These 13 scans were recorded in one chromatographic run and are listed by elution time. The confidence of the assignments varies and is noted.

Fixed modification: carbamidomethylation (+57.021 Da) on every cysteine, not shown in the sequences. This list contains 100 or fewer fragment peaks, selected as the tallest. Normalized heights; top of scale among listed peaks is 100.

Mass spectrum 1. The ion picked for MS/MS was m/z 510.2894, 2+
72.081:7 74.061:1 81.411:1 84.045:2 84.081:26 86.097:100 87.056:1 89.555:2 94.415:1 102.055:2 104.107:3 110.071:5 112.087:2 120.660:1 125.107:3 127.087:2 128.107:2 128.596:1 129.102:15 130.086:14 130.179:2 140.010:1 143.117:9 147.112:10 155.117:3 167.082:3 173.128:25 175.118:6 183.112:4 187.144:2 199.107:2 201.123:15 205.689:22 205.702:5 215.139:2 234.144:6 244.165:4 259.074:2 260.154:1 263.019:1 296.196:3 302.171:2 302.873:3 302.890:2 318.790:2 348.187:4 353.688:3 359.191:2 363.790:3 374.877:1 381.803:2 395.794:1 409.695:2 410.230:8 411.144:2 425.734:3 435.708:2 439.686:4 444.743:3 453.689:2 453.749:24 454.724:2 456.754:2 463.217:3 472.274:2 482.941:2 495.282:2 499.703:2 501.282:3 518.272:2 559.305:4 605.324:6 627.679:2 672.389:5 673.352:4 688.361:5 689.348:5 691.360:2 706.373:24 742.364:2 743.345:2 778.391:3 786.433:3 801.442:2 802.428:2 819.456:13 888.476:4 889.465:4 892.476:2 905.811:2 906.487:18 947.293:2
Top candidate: LSITK[Methyl]DNSK (moderate) or LSITKD[Methyl]NSK (very weak)
The site of the modification is ambiguous.
Ion assignments, assuming the first: 147.11 [y1]; 234.14 [y2]; 348.19 [y3]; 463.22 [y4]; 605.32 [y5]; 706.37 [y6]; 353.69 [y6^2]; 819.46 [y7]; 410.23 [y7^2]; 906.49 [y8]; 453.75 [y8^2]; 201.12 [b2]; 672.39 [b6]; 786.43 [b7]; 129.10 [y1-H2O]; 130.09 [y1-NH3]; 688.36 [y6-H2O]; 689.35 [y6-NH3]; 801.44 [y7-H2O]; 802.43 [y7-NH3]; 888.48 [y8-H2O]; 889.47 [y8-NH3]; 444.74 [y8-H2O^2]; 183.11 [b2-H2O]; 296.20 [b3-H2O]; 173.13 [a2]; 501.28 [precursor-H2O^2]; 187.14 [int IT-CO]; 215.14 [int IT]; 244.17 [int TK[Methyl]]; 302.17 [int SIT]; 359.19 [int TK[Methyl]D]; 472.27 [int ITK[Methyl]D]; 74.06 [immonium T]; 84.08 [immonium K-NH3]; 86.10 [immonium L/I]; 87.06 [immonium N]

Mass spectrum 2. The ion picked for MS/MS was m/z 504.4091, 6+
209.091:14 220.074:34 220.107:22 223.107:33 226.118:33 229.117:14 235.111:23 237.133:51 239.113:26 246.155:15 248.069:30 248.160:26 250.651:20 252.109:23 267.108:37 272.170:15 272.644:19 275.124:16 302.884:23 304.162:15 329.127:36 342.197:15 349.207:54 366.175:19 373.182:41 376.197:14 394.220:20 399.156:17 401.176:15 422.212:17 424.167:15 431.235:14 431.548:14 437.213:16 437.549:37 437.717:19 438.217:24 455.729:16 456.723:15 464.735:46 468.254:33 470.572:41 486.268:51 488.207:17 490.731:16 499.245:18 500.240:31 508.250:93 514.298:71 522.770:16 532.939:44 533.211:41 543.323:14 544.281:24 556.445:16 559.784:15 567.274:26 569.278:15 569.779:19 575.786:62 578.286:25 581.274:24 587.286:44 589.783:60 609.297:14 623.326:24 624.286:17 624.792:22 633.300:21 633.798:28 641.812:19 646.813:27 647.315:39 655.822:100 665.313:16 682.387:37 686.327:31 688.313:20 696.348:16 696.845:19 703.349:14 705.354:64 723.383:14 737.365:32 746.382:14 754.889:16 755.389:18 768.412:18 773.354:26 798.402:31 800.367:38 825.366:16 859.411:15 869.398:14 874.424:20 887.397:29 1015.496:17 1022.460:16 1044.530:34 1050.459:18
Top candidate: KNWVERN[Deamidated]SYSCSVVHEGLHNHHTTK isolated at M+1 (weak) or KN[Deamidated]WVERNSYSCSVVHEGLHNHHTTK isolated at M+1 (very weak)
Ion assignments, assuming the first: 248.16 [y2]; 349.21 [y3]; 486.27 [y4]; 623.33 [y5]; 737.37 [y6]; 874.42 [y7]; 437.72 [y7^2]; 1044.53 [y9]; 522.77 [y9^2]; 587.29 [y10^2]; 655.82 [y11^2]; 437.55 [y11^3]; 705.35 [y12^2]; 470.57 [y12^3]; 754.89 [y13^2]; 798.40 [y14^2]; 464.74 [b7^2]; 1015.50 [b8]; 508.25 [b8^2]; 589.78 [b9^2]; 633.30 [b10^2]; 468.25 [y4-H2O]; 578.29 [y10-H2O^2]; 646.81 [y11-H2O^2]; 696.35 [y12-H2O^2]; 696.85 [y12-NH3^2]; 746.38 [y13-NH3^2]; 226.12 [b2-NH3]; 455.73 [b7-H2O^2]; 499.25 [b8-H2O^2]; 581.27 [b9-NH3^2]; 624.29 [b10-H2O^2]; 624.79 [b10-NH3^2]; 220.07 [int SC-CO]; 229.12 [int VE]; 237.13 [int VH]; 239.11 [int HT]; 248.07 [int SC]; 252.11 [int HN]; 267.11 [int HE]; 275.12 [int HH]; 366.18 [int VHE]; 401.18 [int ERN[Deamidated]]; 422.21 [int GLHN]; 437.21 [int HEGL]; 488.21 [int ERN[Deamidated]S]; 438.22 [y7^2 M+1]; 633.80 [b10^2 M+1]; 647.32 [y11-H2O^2 M+1]; 755.39 [y13^2 M+1]

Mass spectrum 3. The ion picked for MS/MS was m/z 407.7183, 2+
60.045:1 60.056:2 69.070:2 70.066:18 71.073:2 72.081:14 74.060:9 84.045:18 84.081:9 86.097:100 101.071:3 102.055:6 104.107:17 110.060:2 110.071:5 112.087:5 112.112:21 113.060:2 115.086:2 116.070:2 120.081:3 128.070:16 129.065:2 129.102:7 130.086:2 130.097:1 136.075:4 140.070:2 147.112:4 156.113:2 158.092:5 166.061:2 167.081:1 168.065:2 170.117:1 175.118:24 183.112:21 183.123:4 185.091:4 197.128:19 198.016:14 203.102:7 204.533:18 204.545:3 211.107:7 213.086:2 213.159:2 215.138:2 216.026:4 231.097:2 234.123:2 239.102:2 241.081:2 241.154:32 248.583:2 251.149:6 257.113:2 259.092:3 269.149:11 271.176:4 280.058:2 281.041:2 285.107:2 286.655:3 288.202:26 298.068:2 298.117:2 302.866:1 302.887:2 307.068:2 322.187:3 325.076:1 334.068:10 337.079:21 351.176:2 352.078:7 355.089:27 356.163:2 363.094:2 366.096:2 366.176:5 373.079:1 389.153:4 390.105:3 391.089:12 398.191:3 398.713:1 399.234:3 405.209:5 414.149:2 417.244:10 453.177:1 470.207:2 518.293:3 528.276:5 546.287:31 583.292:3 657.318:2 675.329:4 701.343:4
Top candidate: [Delta:H(2)C(2)]-IEEQAAK (weak)
Ion assignments: 147.11 [y1]; 417.24 [y4]; 546.29 [y5]; 675.33 [y6]; 269.15 [b2]; 398.19 [b3]; 129.10 [y1-H2O]; 130.09 [y1-NH3]; 271.18 [y3-H2O]; 399.23 [y4-H2O]; 528.28 [y5-H2O]; 657.32 [y6-H2O]; 112.11 [a1]; 241.15 [a2]; 398.71 [precursor-H2O^2]; 84.05 [immonium E-H2O]; 84.08 [immonium K-NH3]; 86.10 [immonium L/I]; 101.07 [immonium Q]; 102.06 [immonium E]

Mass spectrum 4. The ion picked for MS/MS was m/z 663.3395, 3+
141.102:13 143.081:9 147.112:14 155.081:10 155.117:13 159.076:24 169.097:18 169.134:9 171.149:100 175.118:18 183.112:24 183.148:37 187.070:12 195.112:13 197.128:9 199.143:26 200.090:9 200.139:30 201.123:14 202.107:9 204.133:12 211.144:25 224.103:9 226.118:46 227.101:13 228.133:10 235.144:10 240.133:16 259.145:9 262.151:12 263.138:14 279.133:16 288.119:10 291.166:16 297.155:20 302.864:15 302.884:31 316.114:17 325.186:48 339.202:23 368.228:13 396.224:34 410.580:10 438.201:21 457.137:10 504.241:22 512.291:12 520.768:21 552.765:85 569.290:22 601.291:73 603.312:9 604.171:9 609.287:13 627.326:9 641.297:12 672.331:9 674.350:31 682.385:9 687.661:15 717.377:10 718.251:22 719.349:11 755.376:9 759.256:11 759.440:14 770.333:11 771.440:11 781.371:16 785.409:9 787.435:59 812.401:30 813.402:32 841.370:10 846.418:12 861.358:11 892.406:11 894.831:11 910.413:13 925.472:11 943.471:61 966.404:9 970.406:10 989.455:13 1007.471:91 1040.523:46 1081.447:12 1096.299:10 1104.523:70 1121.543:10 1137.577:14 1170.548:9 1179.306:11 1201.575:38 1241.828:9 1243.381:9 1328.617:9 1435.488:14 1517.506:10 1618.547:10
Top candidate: unassigned

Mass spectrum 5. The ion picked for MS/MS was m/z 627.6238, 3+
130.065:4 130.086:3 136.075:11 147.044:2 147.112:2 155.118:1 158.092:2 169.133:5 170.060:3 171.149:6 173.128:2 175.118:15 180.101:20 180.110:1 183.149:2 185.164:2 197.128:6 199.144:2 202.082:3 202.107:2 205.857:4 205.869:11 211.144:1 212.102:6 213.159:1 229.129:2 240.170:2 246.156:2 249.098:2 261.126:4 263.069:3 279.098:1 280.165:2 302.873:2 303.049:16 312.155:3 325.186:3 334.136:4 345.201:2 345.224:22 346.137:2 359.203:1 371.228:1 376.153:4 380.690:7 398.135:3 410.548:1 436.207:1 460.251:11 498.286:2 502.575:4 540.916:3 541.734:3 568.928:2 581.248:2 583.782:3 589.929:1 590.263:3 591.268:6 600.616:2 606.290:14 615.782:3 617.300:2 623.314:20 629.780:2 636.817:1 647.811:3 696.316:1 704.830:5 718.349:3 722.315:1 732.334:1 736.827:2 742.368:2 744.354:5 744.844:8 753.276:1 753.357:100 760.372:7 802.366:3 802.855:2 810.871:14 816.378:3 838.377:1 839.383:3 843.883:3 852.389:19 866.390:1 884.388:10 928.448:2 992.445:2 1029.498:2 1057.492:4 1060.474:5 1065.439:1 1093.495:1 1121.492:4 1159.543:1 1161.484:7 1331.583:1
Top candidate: unknown

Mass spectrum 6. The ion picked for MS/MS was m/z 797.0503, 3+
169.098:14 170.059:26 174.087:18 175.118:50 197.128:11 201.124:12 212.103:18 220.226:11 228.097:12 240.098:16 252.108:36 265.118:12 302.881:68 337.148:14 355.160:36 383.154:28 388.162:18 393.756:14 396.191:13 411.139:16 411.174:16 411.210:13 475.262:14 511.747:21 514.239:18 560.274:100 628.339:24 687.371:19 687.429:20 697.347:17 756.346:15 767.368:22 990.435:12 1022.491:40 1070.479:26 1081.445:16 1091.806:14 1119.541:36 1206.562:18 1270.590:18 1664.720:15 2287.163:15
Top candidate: GGHYVLN[Deamidated]GDGVLSPPGTYEAAGTR (strong)
Error: -2.3 ppm
Bond coverage: 9 of 23
Ion assignments: 175.12 [y1]; 475.26 [y5]; 767.37 [y7]; 1022.49 [y10]; 511.75 [y10^2]; 1119.54 [y11]; 560.27 [y11^2]; 1206.56 [y12]; 252.11 [b3]; 514.24 [b5]; 1070.48 [b11]; 201.12 [int LS]; 265.12 [int TY]

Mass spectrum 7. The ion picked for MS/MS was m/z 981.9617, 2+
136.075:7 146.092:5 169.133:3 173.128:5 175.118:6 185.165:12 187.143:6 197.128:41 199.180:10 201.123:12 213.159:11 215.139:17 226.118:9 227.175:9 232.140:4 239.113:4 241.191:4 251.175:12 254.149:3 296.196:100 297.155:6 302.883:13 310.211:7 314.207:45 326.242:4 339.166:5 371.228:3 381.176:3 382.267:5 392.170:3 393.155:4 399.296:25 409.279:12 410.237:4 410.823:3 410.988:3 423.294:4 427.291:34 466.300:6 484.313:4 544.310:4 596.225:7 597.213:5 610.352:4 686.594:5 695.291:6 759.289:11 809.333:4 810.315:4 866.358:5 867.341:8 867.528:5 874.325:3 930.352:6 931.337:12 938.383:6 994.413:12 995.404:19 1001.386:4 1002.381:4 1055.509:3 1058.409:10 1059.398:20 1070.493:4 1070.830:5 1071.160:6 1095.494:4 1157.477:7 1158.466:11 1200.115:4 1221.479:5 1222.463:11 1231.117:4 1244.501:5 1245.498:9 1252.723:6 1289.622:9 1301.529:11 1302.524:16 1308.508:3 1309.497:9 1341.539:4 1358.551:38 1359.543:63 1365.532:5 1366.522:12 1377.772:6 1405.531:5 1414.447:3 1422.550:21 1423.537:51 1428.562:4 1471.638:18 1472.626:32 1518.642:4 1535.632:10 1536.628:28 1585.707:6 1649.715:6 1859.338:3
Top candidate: ITVIIGGSYGAGN[Deamidated]YGM[Oxidation]CGR (strong)
Error: +5.8 ppm
Bond coverage: 16 of 18
Ion assignments: 175.12 [y1]; 232.14 [y2]; 392.17 [y3]; 596.23 [y5]; 759.29 [y6]; 874.33 [y7]; 931.34 [y8]; 1002.38 [y9]; 1059.40 [y10]; 1222.46 [y11]; 1309.50 [y12]; 1366.52 [y13]; 1423.54 [y14]; 1536.63 [y15]; 1649.72 [y16]; 215.14 [b2]; 314.21 [b3]; 427.29 [b4]; 695.29 [y6-CH4SO]; 810.32 [y7-CH4SO]; 867.34 [y8-CH4SO]; 938.38 [y9-CH4SO]; 995.40 [y10-CH4SO]; 1158.47 [y11-CH4SO]; 1245.50 [y12-CH4SO]; 1302.52 [y13-CH4SO]; 1359.54 [y14-CH4SO]; 1405.53 [y14-H2O]; 1472.63 [y15-CH4SO]; 1585.71 [y16-CH4SO]; 197.13 [b2-H2O]; 296.20 [b3-H2O]; 409.28 [b4-H2O]; 187.14 [a2]; 399.30 [a4]; 173.13 [int TV-CO]; 185.17 [int VI-CO]; 199.18 [int II-CO]; 201.12 [int TV]; 213.16 [int VI]; 227.18 [int II]; 326.24 [int VII]; 136.08 [immonium Y]

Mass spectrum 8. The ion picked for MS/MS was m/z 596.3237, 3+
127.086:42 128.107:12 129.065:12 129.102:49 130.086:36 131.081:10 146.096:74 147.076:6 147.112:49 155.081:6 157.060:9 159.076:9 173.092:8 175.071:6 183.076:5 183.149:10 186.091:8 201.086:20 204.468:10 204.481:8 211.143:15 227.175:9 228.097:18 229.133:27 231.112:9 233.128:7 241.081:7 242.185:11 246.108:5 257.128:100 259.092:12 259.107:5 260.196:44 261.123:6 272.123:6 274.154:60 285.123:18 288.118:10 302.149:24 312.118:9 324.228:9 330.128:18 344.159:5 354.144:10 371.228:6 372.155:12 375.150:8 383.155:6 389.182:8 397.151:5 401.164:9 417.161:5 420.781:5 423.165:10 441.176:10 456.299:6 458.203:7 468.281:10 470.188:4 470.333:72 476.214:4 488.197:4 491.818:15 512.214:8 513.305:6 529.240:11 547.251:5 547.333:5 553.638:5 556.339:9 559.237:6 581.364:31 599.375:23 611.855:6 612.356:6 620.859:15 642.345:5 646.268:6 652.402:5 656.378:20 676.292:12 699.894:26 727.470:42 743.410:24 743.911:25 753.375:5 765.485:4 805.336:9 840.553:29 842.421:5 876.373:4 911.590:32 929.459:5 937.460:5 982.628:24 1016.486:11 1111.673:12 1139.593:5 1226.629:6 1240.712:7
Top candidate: [Delta:H(2)C(2)]-QFSSAEEAALKEPIIK (strong)
Error: -1.1 ppm
Bond coverage: 14 of 15
Ion assignments: 147.11 [y1]; 260.20 [y2]; 470.33 [y4]; 599.38 [y5]; 727.47 [y6]; 840.55 [y7]; 420.78 [y7^2]; 911.59 [y8]; 456.30 [y8^2]; 982.63 [y9]; 491.82 [y9^2]; 1111.67 [y10]; 556.34 [y10^2]; 1240.71 [y11]; 620.86 [y11^2]; 656.38 [y12^2]; 699.89 [y13^2]; 743.41 [y14^2]; 155.08 [b1]; 302.15 [b2]; 389.18 [b3]; 476.21 [b4]; 547.25 [b5]; 676.29 [b6]; 805.34 [b7]; 876.37 [b8]; 129.10 [y1-H2O]; 130.09 [y1-NH3]; 242.19 [y2-H2O]; 581.36 [y5-H2O]; 547.33 [y10-H2O^2]; 611.86 [y11-H2O^2]; 285.12 [b2-NH3]; 372.16 [b3-NH3]; 458.20 [b4-H2O]; 529.24 [b5-H2O]; 127.09 [a1]; 274.15 [a2]; 131.08 [int SA-CO]; 147.08 [int SS-CO]; 157.06 [int SS-H2O]; 159.08 [int SA]; 173.09 [int AE-CO]; 175.07 [int SS]; 183.08 [int AE-H2O]; 183.15 [int PI-CO]; 201.09 [int AE]; 211.14 [int PI]; 227.18 [int II]; 228.10 [int SSA-H2O]; 241.08 [int EE-H2O]; 246.11 [int SSA]; 259.09 [int EE]; 272.12 [int EAA]; 288.12 [int SAE]; 312.12 [int AEE-H2O]; 324.23 [int PII]; 330.13 [int AEE]; 371.23 [int LKE]; 375.15 [int SSAE]; 401.16 [int AEEA]; 417.16 [int SAEE]; 468.28 [int LKEP]; 612.36 [y11-H2O^2 M+1]; 743.91 [y14^2 M+1]

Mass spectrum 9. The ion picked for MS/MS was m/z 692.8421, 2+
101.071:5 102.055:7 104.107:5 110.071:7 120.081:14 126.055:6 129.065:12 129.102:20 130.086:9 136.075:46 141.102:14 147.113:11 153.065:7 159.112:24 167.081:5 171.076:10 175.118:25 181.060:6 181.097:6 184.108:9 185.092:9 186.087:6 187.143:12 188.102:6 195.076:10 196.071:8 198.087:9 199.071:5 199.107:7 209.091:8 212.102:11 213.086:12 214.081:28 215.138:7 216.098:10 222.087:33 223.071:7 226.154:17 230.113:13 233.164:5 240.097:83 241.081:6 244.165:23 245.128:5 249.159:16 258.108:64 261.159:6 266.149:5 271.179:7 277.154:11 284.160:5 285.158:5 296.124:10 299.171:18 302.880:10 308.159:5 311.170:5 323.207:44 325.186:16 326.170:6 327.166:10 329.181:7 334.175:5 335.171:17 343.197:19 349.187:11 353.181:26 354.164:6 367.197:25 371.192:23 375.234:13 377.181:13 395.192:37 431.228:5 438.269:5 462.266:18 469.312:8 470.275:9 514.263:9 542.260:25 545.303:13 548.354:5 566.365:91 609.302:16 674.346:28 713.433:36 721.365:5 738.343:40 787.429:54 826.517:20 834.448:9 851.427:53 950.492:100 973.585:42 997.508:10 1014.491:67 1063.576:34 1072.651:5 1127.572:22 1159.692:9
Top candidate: [Acetyl]-NTLYLEM[Oxidation]SSLR (moderate)
Ion assignments: 175.12 [y1]; 375.23 [y3]; 462.27 [y4]; 609.30 [y5]; 738.34 [y6]; 851.43 [y7]; 1014.49 [y8]; 1127.57 [y9]; 258.11 [b2]; 371.19 [b3]; 271.18 [y2-NH3]; 545.30 [y5-CH4SO]; 674.35 [y6-CH4SO]; 787.43 [y7-CH4SO]; 950.49 [y8-CH4SO]; 1063.58 [y9-CH4SO]; 240.10 [b2-H2O]; 241.08 [b2-NH3]; 353.18 [b3-H2O]; 354.16 [b3-NH3]; 129.07 [a1]; 230.11 [a2]; 343.20 [a3]; 102.06 [immonium E]; 136.08 [immonium Y]

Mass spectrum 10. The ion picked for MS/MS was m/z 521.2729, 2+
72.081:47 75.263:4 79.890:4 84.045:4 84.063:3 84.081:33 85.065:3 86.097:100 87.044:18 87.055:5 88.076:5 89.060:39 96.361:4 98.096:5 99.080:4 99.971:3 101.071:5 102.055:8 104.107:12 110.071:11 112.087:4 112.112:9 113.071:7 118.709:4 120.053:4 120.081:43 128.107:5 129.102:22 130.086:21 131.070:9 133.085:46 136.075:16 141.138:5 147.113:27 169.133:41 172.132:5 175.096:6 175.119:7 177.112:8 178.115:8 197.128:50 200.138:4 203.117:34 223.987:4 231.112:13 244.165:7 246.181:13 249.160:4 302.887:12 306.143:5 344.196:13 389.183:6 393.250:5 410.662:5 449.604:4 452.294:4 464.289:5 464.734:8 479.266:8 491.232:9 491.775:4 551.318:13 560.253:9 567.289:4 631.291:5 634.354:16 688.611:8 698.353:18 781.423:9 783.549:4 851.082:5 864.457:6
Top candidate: [Delta:H(2)C(2)]-LGFM[Oxidation]SAFVK (strong)
Error: -5.0 ppm
Bond coverage: 7 of 8
Ion assignments: 147.11 [y1]; 246.18 [y2]; 393.25 [y3]; 464.29 [y4]; 551.32 [y5]; 698.35 [y6]; 197.13 [b2]; 344.20 [b3]; 491.23 [b4]; 129.10 [y1-H2O]; 130.09 [y1-NH3]; 634.35 [y6-CH4SO]; 781.42 [y7-CH4SO]; 560.25 [b5-H2O]; 631.29 [b6-H2O]; 112.11 [a1]; 169.13 [a2]; 306.14 [int SAF]; 72.08 [immonium V]; 84.08 [immonium K-NH3]; 86.10 [immonium L/I]; 120.08 [immonium F]

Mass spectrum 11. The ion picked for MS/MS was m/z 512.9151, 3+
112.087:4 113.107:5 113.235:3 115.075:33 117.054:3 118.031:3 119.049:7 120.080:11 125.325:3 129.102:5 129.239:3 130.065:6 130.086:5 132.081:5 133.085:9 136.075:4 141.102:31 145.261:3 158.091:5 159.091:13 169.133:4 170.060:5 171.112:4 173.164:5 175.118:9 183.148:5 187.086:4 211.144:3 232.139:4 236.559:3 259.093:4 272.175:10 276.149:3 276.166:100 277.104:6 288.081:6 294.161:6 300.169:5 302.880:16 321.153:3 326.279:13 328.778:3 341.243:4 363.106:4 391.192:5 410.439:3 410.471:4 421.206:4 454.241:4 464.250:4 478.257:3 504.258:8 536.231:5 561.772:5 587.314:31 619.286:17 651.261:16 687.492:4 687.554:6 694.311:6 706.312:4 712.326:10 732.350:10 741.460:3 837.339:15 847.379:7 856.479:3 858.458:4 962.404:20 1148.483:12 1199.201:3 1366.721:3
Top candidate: LWDDGIIDPVDTR and a sodium ion in place of a proton (+21.982 Da), position not fixed by the fragments (strong)
Ion assignments: 175.12 [y1]; 276.17 [y2]; 391.19 [y3]; 587.31 [y5]; 294.16 [y5^2]; 504.26 [y9^2]; 561.77 [y10^2]; 619.29 [y11^2]; 712.33 [y12^2]; 300.17 [b2]; 158.09 [y1-NH3]; 706.31 [y6-H2O]; 272.18 [a2]; 288.08 [int DDG]; 421.21 [int GIID[Cation:Na]]; 112.09 [immonium R-NH3]; 159.09 [immonium W]

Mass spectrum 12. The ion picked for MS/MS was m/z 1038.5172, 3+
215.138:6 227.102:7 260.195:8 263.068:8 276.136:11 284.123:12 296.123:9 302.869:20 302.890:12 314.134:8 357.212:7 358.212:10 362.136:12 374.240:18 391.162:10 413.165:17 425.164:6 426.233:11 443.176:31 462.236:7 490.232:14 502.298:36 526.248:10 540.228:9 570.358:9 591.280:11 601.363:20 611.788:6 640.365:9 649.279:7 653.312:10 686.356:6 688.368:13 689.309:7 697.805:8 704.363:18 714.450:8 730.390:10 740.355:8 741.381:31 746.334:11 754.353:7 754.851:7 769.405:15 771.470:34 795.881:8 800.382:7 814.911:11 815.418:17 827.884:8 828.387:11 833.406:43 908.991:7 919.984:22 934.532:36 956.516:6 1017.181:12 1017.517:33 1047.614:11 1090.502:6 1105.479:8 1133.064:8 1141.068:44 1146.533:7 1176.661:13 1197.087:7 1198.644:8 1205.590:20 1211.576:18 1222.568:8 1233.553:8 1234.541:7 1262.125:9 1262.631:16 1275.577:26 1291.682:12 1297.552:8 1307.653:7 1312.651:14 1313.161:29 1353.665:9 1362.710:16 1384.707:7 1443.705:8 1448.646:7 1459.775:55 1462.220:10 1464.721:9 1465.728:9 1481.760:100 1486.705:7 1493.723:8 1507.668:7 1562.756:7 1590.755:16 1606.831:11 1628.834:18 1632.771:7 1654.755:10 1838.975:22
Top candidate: KM[Oxidation]DVTIEPSEEPLFPADELYGIVGANLK plus a sodium ion in place of a proton (+21.982 Da), site not determined (strong)
Ion assignments: 260.20 [y2]; 374.24 [y3]; 502.30 [y5]; 601.36 [y6]; 714.45 [y7]; 771.47 [y8]; 934.53 [y9]; 1047.61 [y10]; 1176.66 [y11]; 1291.68 [y12]; 1362.71 [y13]; 1459.78 [y14]; 730.39 [y14^2]; 1606.83 [y15]; 908.99 [y17^2]; 1141.07 [y21^2]; 1205.59 [y22^2]; 1262.13 [y23^2]; 1312.65 [y24^2]; 276.14 [b2]; 391.16 [b3]; 490.23 [b4]; 591.28 [b5]; 704.36 [b6]; 833.41 [b7]; 1146.53 [b10]; 1297.55 [b11]; 649.28 [b11^2]; 697.81 [b12^2]; 754.35 [b13^2]; 1654.76 [b14]; 827.88 [b14^2]; 1090.50 [b19^2]; 357.21 [y3-NH3]; 1197.09 [y22-NH3^2]; 1353.67 [y25-NH3^2]; 426.23 [b4-CH4SO]; 640.37 [b6-CH4SO]; 686.36 [b6-H2O]; 769.41 [b7-CH4SO]; 1233.55 [b11-CH4SO]; 1590.76 [b14-CH4SO]; 462.24 [a4]; 1017.18 [precursor-CH4SO^3]; 215.14 [int TI]; 227.10 [int EP]; 263.07 [int M[Oxidation]D]; 284.12 [int PAD]; 296.12 [int EPS-H2O]; 314.13 [int EPS]; 358.21 [int PLF]; 362.14 [int M[Oxidation]DV]; 413.17 [int PADE]; 443.18 [int EPSE]; 526.25 [int PADEL]; 689.31 [int PADELY]; 754.85 [b13^2 M+1]; 828.39 [b14^2 M+1]; 1017.52 [precursor-CH4SO^3 M+1]; 1262.63 [y23^2 M+1]; 1313.16 [y24^2 M+1]

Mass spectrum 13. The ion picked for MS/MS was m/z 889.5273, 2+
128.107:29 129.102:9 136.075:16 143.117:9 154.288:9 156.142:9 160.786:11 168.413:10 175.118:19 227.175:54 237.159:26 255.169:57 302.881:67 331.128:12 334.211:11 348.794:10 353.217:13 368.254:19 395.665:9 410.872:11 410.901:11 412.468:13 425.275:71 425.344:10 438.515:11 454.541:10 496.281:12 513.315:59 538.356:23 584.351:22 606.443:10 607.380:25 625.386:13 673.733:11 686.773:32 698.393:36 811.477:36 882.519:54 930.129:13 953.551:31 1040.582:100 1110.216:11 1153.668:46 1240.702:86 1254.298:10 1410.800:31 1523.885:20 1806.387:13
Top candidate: [Acetyl]-LVLGLSLSAALNAPIQR (strong)
Error: -3.4 ppm
Bond coverage: 13 of 16
Ion assignments: 175.12 [y1]; 513.32 [y4]; 584.35 [y5]; 698.39 [y6]; 811.48 [y7]; 882.52 [y8]; 953.55 [y9]; 1040.58 [y10]; 1153.67 [y11]; 1240.70 [y12]; 1410.80 [y14]; 1523.89 [y15]; 255.17 [b2]; 368.25 [b3]; 425.28 [b4]; 538.36 [b5]; 625.39 [b6]; 237.16 [b2-H2O]; 607.38 [b6-H2O]; 128.11 [a1]; 227.18 [a2]

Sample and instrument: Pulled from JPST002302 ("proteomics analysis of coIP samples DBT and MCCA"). Species: Mus musculus. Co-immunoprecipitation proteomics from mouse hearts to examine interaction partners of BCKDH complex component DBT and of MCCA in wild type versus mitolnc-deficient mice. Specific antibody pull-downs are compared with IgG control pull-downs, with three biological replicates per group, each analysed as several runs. The sample: treatment: anti-MCCA antibody pull-down. The digesting enzyme was trypsin. Acquisition details: instrument Q Exactive, fragmentation HCD.